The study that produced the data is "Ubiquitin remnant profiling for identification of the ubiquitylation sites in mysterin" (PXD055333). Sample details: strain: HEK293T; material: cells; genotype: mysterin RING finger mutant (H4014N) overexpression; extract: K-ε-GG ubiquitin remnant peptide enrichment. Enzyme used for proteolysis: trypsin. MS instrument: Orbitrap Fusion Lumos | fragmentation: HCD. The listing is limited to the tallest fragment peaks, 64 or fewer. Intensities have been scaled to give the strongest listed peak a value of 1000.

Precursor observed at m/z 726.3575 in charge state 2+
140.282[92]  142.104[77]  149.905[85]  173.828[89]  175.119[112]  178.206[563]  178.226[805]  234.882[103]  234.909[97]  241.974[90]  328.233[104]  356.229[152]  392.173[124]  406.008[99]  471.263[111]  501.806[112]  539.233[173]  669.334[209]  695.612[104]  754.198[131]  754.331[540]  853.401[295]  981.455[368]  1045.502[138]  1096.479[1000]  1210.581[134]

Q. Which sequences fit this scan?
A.
* K(+114.04)LDQVSQFGC(+57.02)R	secure, 99%

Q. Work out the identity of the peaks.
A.
1096.48  y9
754.33  y6
981.46  y8
853.40  y7
539.23  y4
356.23  b2
392.17  y3
175.12  y1
471.26  b3
328.23  a2

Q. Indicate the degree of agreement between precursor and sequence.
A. With a calculated m/z of 726.3566, the error comes to +1.2 ppm.

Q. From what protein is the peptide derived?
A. Protein O-GlcNAcase (OGA, O60502), residues 157 to 167.

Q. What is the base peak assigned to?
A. The ion observed at m/z 1096.479 is y9. It represents the last 9 residues (DQVSQFGCR), charge 1+.

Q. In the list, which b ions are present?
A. b2 and b3.